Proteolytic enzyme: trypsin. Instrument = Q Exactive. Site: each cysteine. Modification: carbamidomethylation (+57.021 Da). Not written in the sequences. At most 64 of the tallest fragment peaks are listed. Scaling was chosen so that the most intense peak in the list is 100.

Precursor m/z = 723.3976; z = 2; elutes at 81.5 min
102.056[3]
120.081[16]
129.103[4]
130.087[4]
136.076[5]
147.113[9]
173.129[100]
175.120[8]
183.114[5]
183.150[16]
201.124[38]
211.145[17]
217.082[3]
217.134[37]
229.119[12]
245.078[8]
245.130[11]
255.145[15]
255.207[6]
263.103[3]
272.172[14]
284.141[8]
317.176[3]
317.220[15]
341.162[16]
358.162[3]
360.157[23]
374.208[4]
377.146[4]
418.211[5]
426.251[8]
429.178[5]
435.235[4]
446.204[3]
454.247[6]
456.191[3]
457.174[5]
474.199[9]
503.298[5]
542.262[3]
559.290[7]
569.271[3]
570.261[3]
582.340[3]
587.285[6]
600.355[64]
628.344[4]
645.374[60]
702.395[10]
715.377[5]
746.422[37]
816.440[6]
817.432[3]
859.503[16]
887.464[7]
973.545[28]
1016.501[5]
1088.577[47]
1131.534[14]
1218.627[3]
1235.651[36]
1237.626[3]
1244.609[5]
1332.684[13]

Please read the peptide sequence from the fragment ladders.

For the precursor at m/z 723.3976 in charge state 2+, the neutral mass is 1444.781 Da.

y ions: C-terminus first, starting mass water plus a proton (19.018):
y1 175.120: +156.102 = R
y2 272.172: +97.052 = P
y3 435.235: +163.063 = Y
y5 645.374: +210.139 = a gap (could be L/I + P, in either order)
y6 746.422: +101.048 = T
y7 859.503: +113.081 = L/I
y8 973.545: +114.042 = N
y9 1088.577: +115.032 = D
y10 1235.651: +147.074 = F
y11 1332.684: +97.033 = P
What is left from the last y ion to MH+: 113.10 = L/I

b ions in order from the N-terminus, measured from a proton (1.007):
b2 211.145: +210.138 = a gap (could be L/I + P, in either order)
b 587.285: +376.140 = a gap (residues unknown)

Result: LPFDNLT(210.139 Da)YPR, incomplete where a mass is shown. Each L may be isoleucine.

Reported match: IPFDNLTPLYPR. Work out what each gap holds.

210.139: PL, 210.137 by calculation
Peptide mass: 1444.771 Da (calculated).

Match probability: 0.99
What each peak is: 175.120 y1, 272.172 y2, 435.235 y3, 645.374 y5, 746.422 y6, 859.503 y7, 973.545 y8, 1088.577 y9, 1235.651 y10, 1332.684 y11, 211.145 b2, 587.285 b5, 255.145 y2-NH3, 418.211 y3-NH3, 628.344 y5-NH3, 1218.627 y10-NH3, 569.271 b5-H2O, 570.261 b5-NH3, 183.150 a2, 559.290 a5, 217.134 int PF-CO, 245.130 int PF, 263.103 int FD, 360.157 int PFD, 374.208 int PLY, 377.146 int FDN, 474.199 int PFDN, 120.081 immonium F, 136.076 immonium Y
Apparently also in the isolation window: SILDEATDPWGIK [z=2] - 147.113 y1, 201.124 b2, 317.220 y3, 503.298 y4, 600.355 y5, 715.377 y6, 887.464 y8, 1016.501 y9, 1131.534 y10